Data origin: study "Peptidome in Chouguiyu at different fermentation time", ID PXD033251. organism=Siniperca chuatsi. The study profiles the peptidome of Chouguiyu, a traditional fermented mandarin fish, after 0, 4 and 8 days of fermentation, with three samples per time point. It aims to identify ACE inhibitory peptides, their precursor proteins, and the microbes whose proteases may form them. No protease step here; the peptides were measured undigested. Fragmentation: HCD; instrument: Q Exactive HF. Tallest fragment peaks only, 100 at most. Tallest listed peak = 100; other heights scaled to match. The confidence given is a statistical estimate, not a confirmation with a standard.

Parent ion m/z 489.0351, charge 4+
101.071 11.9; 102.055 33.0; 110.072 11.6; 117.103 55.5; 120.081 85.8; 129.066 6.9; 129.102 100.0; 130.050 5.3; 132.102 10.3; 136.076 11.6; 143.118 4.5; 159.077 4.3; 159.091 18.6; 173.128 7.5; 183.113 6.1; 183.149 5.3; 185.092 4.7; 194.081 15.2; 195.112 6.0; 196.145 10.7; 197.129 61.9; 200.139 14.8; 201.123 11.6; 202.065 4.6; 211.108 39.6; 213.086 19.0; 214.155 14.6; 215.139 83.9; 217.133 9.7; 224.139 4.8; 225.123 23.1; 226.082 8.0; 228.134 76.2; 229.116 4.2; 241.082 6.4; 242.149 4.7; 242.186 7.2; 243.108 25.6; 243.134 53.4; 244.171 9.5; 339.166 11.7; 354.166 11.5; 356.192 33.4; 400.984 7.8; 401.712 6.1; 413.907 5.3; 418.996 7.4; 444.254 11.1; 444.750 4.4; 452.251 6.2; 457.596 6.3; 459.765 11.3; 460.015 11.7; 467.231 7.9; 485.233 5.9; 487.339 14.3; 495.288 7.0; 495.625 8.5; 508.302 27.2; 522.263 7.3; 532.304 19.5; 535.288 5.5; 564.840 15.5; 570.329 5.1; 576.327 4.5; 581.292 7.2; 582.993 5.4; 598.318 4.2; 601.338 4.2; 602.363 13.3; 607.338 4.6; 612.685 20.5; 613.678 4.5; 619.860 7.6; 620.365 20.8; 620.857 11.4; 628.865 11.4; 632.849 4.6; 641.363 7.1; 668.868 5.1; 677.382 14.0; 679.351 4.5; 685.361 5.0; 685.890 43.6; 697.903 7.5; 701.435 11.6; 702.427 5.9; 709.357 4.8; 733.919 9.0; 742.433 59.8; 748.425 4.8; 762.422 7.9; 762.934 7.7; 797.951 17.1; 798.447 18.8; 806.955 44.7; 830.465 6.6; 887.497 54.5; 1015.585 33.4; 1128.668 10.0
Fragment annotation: [(487.339, "y4"), (244.171, "y4²⁺"), (602.363, "y5"), (701.435, "y6"), (830.465, "y7"), (887.497, "y8"), (444.254, "y8²⁺"), (1015.585, "y9"), (508.302, "y9²⁺"), (1128.668, "y10"), (564.840, "y10²⁺"), (628.865, "y11²⁺"), (685.890, "y12²⁺"), (457.596, "y12³⁺"), (742.433, "y13²⁺"), (495.288, "y13³⁺"), (806.955, "y14²⁺"), (228.134, "b2"), (619.860, "y11-H2O²⁺"), (620.365, "y11-NH3²⁺"), (677.382, "y12-NH3²⁺"), (733.919, "y13-NH3²⁺"), (797.951, "y14-H2O²⁺"), (798.447, "y14-NH3²⁺"), (211.108, "b2-NH3"), (452.251, "b4-H2O"), (200.139, "a2"), (356.192, "int. LNQ"), (485.233, "int. ELNQ"), (101.071, "Imm-Q"), (102.055, "Imm-E"), (495.625, "y13³⁺+i")]
First choice: VQLELNQIKGEVDRKLA 0.99
Formula: C85H149N25O27
Theoretical neutral mass: 1952.1055 Da
Mass error: +3.0 ppm
Cleavages seen: 12 of 16
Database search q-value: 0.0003